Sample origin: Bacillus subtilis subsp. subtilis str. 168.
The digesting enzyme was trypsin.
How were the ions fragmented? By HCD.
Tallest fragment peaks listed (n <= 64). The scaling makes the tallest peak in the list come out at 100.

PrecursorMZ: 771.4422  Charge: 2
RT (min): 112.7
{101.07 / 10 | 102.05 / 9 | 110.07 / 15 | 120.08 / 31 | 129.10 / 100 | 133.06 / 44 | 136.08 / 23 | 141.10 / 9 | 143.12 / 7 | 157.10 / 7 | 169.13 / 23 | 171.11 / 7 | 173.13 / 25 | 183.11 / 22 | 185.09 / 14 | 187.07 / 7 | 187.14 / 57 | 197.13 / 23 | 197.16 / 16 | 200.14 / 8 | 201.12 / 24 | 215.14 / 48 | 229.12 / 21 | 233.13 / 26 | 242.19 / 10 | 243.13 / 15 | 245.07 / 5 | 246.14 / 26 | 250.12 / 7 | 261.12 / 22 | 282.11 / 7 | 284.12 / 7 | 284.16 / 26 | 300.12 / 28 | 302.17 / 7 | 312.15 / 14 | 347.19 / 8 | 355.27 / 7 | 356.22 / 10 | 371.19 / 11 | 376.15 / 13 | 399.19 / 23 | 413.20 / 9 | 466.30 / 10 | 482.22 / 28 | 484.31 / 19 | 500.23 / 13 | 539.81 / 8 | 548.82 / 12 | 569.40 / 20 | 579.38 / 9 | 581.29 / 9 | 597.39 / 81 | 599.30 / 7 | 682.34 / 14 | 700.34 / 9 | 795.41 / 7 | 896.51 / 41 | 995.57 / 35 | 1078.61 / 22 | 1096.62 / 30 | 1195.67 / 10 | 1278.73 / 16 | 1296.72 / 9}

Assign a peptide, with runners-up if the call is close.
KLLEIPSDVTVTLN 0.99

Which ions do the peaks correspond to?
- E immonium, 102.05
- y1, 133.06
- y2-NH3, 229.12
- b2, 242.19
- y2, 246.14
- int PSD-H2O, 282.11
- int TVT-H2O, 284.16
- int PSD, 300.12
- int TVT, 302.17
- y3, 347.19
- b3, 355.27
- int LLE, 356.22
- int PSDV, 399.19
- int IPSD, 413.20
- b4-H2O, 466.30
- b4, 484.31
- int PSDVT, 500.23
- b10-H2O²⁺, 539.81
- b10²⁺, 548.82
- a5, 569.40
- b5-H2O, 579.38
- b5, 597.39
- int PSDVTV, 599.30
- b8, 896.51
- b9, 995.57
- b10-H2O, 1078.61
- b10, 1096.62
- b12-H2O, 1278.73
- b12, 1296.72